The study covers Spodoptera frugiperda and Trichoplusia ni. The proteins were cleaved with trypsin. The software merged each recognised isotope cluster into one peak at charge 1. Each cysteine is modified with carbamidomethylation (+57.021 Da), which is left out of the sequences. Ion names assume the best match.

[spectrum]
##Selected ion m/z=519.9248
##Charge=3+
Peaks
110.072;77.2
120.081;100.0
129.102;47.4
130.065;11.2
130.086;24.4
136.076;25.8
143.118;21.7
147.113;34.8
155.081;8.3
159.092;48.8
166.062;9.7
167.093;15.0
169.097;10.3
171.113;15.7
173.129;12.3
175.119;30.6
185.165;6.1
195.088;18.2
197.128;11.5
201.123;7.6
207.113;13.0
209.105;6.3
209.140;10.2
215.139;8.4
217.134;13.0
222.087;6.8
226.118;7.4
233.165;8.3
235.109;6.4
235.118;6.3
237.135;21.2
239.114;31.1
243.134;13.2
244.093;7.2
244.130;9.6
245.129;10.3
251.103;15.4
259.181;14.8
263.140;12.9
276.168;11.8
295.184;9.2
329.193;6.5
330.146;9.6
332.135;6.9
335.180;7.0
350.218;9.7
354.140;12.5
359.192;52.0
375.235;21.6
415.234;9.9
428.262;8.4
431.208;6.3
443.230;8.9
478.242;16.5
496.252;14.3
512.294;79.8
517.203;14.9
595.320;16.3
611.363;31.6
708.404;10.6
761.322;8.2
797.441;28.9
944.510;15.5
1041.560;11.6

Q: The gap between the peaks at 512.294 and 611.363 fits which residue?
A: Observed 99.069, residue mass 99.068, matched to valine (V).

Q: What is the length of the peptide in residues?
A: The peptide has 12 residues.

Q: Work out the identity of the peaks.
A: 175.119 is y1 +R, 276.168 is y2 +T, 375.235 is y3 +V, 512.294 is y4 +H, 611.363 is y5 +V, 797.441 is y6 +W, 944.510 is y7 +F, 1041.560 is y8 +P, 239.114 is b2 +TH, 354.140 is b3 +D, 517.203 is b4 +Y, 761.322 is b6 +PF, 173.129 is VT-CO internal, 201.123 is VT internal, 209.140 is VH-CO internal, 217.134 is PF-CO internal, 237.135 is VH internal, 245.129 is PF internal, 431.208 is PFW internal, 110.072 is Imm-H, 120.081 is Imm-F, 136.076 is Imm-Y, 159.092 is Imm-W

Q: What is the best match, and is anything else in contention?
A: THDYPFWVHVTR, confident, 99%

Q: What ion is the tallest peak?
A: m/z: 120.081 | Ion: Imm-F | Description: the immonium ion of phenylalanine

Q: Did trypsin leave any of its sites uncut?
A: Count: 0.